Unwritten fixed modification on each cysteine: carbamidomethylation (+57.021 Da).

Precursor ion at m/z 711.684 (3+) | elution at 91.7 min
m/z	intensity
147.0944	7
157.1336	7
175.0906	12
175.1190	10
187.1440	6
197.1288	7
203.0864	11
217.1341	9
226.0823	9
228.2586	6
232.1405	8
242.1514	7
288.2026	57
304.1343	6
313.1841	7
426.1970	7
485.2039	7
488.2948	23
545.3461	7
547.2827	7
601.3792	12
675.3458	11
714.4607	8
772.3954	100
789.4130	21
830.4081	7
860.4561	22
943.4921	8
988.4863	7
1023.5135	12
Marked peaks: 175.0906 a2, 175.1190 y1, 203.0864 b2, 242.1514 internal-LGA, 288.2026 y2, 304.1343 b3, 547.2827 y5, 675.3458 y7, 772.3954 y8, 830.4081 b9, 943.4921 b10
Best match: MATGEVLGALAMTDPGAGSDLR (probable, 90%)
Modifications: none
Formula: C88H149N25O32S2
Monoisotopic mass: 2132.0242 Da
Bonds covered: 9 of 21

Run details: Source organism: Microbacterium sp. Recorded for this sample: strain: HG3. The protease used was trypsin. Spectra were acquired on Q Exactive HF.